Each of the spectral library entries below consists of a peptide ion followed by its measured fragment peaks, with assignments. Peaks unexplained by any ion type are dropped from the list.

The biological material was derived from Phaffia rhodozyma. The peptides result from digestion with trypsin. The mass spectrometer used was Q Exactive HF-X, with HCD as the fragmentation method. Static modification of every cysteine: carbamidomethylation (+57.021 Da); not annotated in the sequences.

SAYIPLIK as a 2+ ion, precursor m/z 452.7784
[129.102,17%] (y1-18)
[130.086,10%] (y1-17)
[131.082,95%] (a2)
[136.076,91%] (imm. Y)
[147.113,22%] (y1)
[159.076,41%] (b2)
[260.197,27%] (y2)
[322.139,15%] (b3)
[324.227,23%] (int(IPL))
[470.333,100%] (y4)
[487.291,10%] (int(YIPL))
[583.415,17%] (y5)
[746.480,25%] (y6)
Certainty: confident

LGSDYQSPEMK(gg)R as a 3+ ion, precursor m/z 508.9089
[136.076,31%] (imm. Y)
[143.118,6%] (a2)
[158.092,8%] (y1-17)
[171.113,10%] (b2)
[175.119,100%] (y1)
[227.103,5%] (int(PE))
[242.077,6%] (int(GSD-18))
[260.088,8%] (int(GSD))
[292.129,8%] (int(YQ))
[373.172,7%] (b4)
[387.699,27%] (y5^2)
[417.257,6%] (y2)
[431.214,5%] (y6^2)
[536.235,5%] (b5)
[548.297,18%] (y3)
[677.341,14%] (y4)
[774.392,59%] (y5)
[861.424,35%] (y6)
Certainty: confident

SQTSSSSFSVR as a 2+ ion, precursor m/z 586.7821
[175.119,42%] (y1)
[199.072,17%] (b2-17)
[216.098,73%] (b2)
[595.319,14%] (y5)
[682.351,21%] (y6)
[769.383,31%] (y7)
[856.416,54%] (y8)
[957.461,100%] (y9)
Certainty: confident

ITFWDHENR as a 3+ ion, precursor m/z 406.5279
[110.071,49%] (imm. H)
[120.081,74%] (imm. F)
[159.092,100%] (imm. W)
[175.119,45%] (y1)
[187.144,31%] (a2)
[215.139,14%] (b2)
[221.128,74%] (int(TF-28))
[249.123,12%] (int(TF))
[278.135,15%] (y4^2)
[289.161,21%] (y2)
[335.648,15%] (y5^2)
[418.204,93%] (y3)
[420.175,26%] (y6-17^2)
[428.687,50%] (y6^2)
[502.223,30%] (y7^2)
[552.747,21%] (y8^2)
[555.263,65%] (y4)
[670.290,58%] (y5)
[856.369,50%] (y6)
Certainty: confident

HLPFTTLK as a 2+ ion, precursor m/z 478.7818
[110.071,44%] (imm. H)
[120.081,6%] (imm. F)
[129.102,14%] (y1-18)
[130.086,8%] (y1-17)
[147.113,14%] (y1)
[223.155,100%] (a2)
[245.128,6%] (int(PF))
[251.150,90%] (b2)
[260.197,6%] (y2)
[328.165,5%] (int(PFT-18))
[346.175,8%] (int(PFT))
[361.244,7%] (y3)
[447.223,11%] (int(PFTT))
[462.291,9%] (y4)
[560.307,7%] (int(PFTTL))
[679.355,5%] (b6-18)
[688.405,6%] (y6-18)
[706.413,91%] (y6)
[819.498,10%] (y7)
Certainty: confident